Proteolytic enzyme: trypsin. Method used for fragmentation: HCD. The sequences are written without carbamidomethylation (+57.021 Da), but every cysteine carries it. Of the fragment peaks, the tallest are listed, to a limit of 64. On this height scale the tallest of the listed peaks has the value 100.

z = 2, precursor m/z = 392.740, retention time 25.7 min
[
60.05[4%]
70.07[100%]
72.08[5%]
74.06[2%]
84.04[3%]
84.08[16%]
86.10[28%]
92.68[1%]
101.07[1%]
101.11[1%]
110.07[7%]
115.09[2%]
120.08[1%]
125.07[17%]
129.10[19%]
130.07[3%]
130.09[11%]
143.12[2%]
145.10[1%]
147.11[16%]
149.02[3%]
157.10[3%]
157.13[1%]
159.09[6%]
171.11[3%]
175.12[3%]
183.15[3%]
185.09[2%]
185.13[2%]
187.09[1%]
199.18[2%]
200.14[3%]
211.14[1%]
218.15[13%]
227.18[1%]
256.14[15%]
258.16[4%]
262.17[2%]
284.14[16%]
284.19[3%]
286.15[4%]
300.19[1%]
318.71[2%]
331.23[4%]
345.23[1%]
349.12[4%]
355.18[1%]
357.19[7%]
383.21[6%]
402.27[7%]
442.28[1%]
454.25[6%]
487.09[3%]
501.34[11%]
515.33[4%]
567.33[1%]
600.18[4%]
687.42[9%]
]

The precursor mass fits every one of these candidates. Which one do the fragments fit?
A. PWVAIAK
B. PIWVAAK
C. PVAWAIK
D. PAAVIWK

Answer: A
Matched b and y fragment ions: 10 for A, 5 for B, 4 for C and 2 for D.

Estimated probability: 0.99
Assignments: 70.07 is Imm-P; 72.08 is Imm-V; 84.08 is Imm-K-NH3; 86.10 is Imm-L/I; 101.11 is Imm-K; 129.10 is y1-H2O+; 130.09 is y1-NH3+; 143.12 is internal-VA-CO; 147.11 is y1+; 157.13 is internal-AI-CO; 159.09 is Imm-W; 171.11 is internal-VA; 185.13 is internal-AI; 200.14 is y2-H2O+; 218.15 is y2+; 256.14 is a2+; 258.16 is internal-WV-CO; 284.14 is b2+; 284.19 is internal-VAI; 286.15 is internal-WV; 331.23 is y3+; 357.19 is internal-WVA; 383.21 is b3+; 402.27 is y4+; 454.25 is b4+; 501.34 is y5+; 567.33 is b5+; 687.42 is y6+